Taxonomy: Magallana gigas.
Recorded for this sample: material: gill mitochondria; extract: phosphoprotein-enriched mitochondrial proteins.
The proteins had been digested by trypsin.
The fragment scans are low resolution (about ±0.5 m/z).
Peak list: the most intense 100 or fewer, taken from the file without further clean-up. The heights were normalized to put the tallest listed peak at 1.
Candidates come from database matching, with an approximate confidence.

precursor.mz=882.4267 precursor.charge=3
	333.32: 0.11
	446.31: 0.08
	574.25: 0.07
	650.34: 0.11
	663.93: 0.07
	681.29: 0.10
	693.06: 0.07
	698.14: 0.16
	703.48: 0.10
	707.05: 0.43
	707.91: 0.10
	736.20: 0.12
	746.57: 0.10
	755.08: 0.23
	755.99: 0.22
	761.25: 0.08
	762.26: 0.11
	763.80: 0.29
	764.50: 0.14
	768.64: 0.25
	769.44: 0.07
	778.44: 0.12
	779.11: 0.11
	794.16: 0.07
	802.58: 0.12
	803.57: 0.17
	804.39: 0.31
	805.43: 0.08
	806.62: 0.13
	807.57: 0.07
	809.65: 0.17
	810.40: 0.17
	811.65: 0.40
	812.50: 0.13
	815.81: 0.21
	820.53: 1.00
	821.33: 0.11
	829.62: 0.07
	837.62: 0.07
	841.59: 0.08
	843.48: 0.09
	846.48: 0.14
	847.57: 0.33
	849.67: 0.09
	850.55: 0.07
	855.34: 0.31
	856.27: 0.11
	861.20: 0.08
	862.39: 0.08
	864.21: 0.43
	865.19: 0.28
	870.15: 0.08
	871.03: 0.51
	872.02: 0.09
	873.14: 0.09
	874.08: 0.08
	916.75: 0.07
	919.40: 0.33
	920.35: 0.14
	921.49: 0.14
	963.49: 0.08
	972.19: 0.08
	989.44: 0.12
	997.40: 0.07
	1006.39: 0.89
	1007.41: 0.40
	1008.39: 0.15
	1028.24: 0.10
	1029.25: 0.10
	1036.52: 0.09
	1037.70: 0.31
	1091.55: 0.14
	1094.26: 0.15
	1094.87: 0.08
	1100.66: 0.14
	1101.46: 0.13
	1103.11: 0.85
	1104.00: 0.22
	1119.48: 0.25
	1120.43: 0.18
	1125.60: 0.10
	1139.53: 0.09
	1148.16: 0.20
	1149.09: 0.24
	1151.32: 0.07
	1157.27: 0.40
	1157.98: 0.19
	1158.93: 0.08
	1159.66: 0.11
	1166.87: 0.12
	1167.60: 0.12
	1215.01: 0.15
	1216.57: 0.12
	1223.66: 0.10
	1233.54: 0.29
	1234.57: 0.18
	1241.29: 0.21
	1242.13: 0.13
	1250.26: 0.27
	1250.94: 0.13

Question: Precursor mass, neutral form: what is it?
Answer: In daltons, 2644.258, from (m/z − 1.00728) × 3.

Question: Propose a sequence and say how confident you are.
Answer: {"SLQENPKDDGTNLNLSDTEQIWK": "very high, 99%"}

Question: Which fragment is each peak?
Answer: 446.31 is y3 +IWK, 574.25 is y4 +Q, 804.39 is y6 +TE, 919.40 is y7 +D, 1006.39 is y8 +S, 1119.48 is y9 +L, 1233.54 is y10 +N, 1037.70 is y18^2+, 650.34 is b12^2+, 707.05 is b13^2+ +L, 763.80 is b14^2+ +N, 820.53 is b15^2+ +L, 864.21 is b16^2+ +S, 972.19 is b18^2+ +DT, 1036.52 is b19^2+ +E, 1100.66 is b20^2+ +Q, 1157.27 is b21^2+ +I, 1250.26 is b22^2+ +W, 1216.57 is y10-17, 1091.55 is b20-18^2+, 1148.16 is b21-18^2+, 989.44 is y8-17 or y17^2+, 805.43 is y6 13C, 920.35 is y7 13C, 1007.41 is y8 13C, 1120.43 is y9 13C, 1234.57 is y10 13C